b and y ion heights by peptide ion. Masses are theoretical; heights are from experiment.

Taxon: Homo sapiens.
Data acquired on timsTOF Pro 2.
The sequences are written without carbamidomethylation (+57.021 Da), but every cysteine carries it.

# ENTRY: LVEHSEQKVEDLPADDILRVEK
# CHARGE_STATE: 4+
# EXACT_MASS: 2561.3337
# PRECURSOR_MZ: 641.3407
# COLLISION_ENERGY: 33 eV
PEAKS
692.378	100.0 = y12++
578.322	93.2 = y10++
494.277	81.8 = y8++
788.404	71.6 = b14++
1155.637	69.3 = y10+
531.325	67.0 = y4+
322.708	59.1 = y5++
647.817	58.0 = b11++
379.250	51.1 = y6++
987.547	51.1 = y8+
566.293	50.0 = b5+
644.409	50.0 = y5+
903.431	47.7 = b16++
634.864	46.6 = y11++
525.783	43.2 = b9++
951.489	43.2 = b8+
704.359	42.0 = b12++
1179.600	36.4 = b10+
1042.547	34.1 = y18++
436.764	25.0 = y7++
590.304	12.5 = b10++
823.394	12.5 = b7+
1058.584	12.5 = y9+
1268.721	12.5 = y11+
757.493	11.4 = y6+
1383.748	11.4 = y12+

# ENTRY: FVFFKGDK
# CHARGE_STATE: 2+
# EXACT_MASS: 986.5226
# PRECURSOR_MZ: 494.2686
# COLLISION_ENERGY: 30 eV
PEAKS
319.161	100.0 = y3+
741.393	83.5 = y6+
840.461	68.5 = y7+
394.213	57.5 = b3+
594.325	56.2 = y5+
447.256	53.4 = y4+

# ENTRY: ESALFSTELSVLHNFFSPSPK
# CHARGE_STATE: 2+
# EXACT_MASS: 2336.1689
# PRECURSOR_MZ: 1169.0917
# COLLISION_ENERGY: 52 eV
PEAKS
865.394	100.0 = b8+
288.119	96.6 = b3+
428.250	89.8 = y4+
548.271	83.1 = b5+
244.166	81.3 = y2+
515.282	76.3 = y5+
1173.605	74.6 = y10+
635.304	72.9 = b6+
1060.521	55.9 = y9+
401.203	45.8 = b4+
1472.790	42.4 = y13+
1272.674	40.7 = y11+
978.478	39.0 = b9+
1164.578	39.0 = b11+
1359.706	33.9 = y12+
923.462	22.0 = y8+
809.419	18.6 = y7+
662.351	16.9 = y6+
1277.662	16.9 = b12+

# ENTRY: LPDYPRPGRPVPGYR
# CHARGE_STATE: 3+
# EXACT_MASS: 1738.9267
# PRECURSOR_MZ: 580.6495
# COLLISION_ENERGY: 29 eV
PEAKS
783.415	100.0 = b14++
526.785	75.0 = b9++
626.357	55.3 = y11++
742.388	40.8 = b6+
765.402	36.8 = y13++
499.780	34.2 = y9++
1052.564	31.6 = b9+
326.171	29.0 = b3+
688.378	14.5 = y6+

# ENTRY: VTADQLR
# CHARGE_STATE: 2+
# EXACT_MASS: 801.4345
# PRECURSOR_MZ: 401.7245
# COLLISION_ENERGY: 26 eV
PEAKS
602.326	100.0 = y5+
416.262	88.7 = y3+
531.289	60.4 = y4+
703.373	20.8 = y6+
288.203	18.9 = y2+

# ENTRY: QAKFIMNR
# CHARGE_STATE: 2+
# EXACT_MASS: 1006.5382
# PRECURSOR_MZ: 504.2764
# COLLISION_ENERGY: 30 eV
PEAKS
420.202	100.0 = y3+
680.355	91.5 = y5+
533.286	59.0 = y4+
879.487	48.7 = y7+
808.450	40.2 = y6+
328.198	27.3 = b3+
289.162	20.5 = y2+
833.434	8.5 = b7+

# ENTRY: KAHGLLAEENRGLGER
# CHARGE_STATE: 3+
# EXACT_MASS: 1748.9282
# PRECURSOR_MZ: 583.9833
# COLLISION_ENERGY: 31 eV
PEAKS
707.376	100.0 = y13++
801.433	54.7 = y7+
401.220	48.7 = y7++
678.865	48.7 = y12++
531.289	35.9 = y5+
622.323	34.2 = y11++
565.781	29.1 = y10++
507.304	22.2 = b5+
930.475	22.2 = y8+
337.198	21.4 = b3+
811.424	21.4 = y15++
775.905	19.7 = y14++
610.331	18.8 = b11++
474.267	9.4 = y4+

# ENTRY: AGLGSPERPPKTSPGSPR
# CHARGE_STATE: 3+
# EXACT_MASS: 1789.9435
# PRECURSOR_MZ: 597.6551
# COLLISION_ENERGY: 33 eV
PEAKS
703.381	100.0 = y13++
512.283	80.6 = y10++
654.855	53.2 = y12++
463.756	48.9 = y9++
746.897	46.8 = y14++
513.278	43.2 = y5+
272.172	39.6 = y2+
600.310	38.1 = y6+
860.460	36.0 = y17++
701.358	30.2 = y7+
590.333	27.3 = y11++
775.408	21.6 = y15++
760.397	19.4 = b16++
1090.600	16.6 = b11+
768.400	8.6 = b8+
829.453	7.9 = y8+
1023.558	7.9 = y10+
386.203	7.2 = b5+